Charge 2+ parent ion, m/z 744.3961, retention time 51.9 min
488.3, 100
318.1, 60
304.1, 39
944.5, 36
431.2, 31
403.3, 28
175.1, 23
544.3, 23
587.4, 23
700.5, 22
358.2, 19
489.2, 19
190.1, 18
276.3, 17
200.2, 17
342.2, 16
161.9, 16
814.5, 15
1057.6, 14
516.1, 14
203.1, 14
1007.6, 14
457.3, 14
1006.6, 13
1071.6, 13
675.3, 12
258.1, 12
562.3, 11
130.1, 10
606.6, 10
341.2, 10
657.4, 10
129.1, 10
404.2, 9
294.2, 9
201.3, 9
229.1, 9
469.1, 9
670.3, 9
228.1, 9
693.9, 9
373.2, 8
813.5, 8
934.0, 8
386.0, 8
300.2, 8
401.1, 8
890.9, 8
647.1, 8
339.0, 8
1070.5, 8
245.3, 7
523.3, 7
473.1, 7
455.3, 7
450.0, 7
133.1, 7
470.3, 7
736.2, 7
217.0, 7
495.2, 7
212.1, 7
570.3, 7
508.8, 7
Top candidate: MADIIMILVPDEK
Reliability: very strong
Calculated monoisotopic mass: 1486.7775 Da | Precursor error: +0.1 ppm | Intensity explained: 50% | Cleavages seen: 9 of 12 | From protein: Ketol-acid reductoisomerase (NADP(+)) (ilvC, B8I1T8) | Location: 73-85 | Observed mass: 1486.778 Da | Order not fixed by the main ion series: M1-A2, P10-D11, E12-K13
Labelled peaks:
129.1 → y1-H2O
130.1 → y1-NH3
175.1 → a2
203.1 → b2
276.3 → y2
300.2 → b3-H2O
318.1 → b3
373.2 → y3-H2O
403.3 → a4
431.2 → b4
488.3 → y4
489.2 → y4 isotope
544.3 → b5
570.3 → y5-NH3
587.4 → y5
675.3 → b6
700.5 → y6
813.5 → y7
944.5 → y8
1057.6 → y9

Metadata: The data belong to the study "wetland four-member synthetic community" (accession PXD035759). A four-species synthetic wetland community (cellulolytic fermenter, sulfate reducer, hydrogenotrophic and acetoclastic methanogens) was grown on cellulose for 7 days, with or without daily sulfate addition, to study cross-feeding and the response to sulfate intrusion. Cell pellets lysed in SDS/DTT buffer at 60 °C, TCA/acetone precipitation, filter-aided sample preparation with Trypsin/LysC digestion; 2D-LC-MS/MS, label-free, on an Orbitrap instrument. The digest was prepared with trypsin. Instrument used: LTQ Orbitrap Elite. Fragmentation used: HCD. Fragment masses are of low resolution, good to about 0.5 m/z.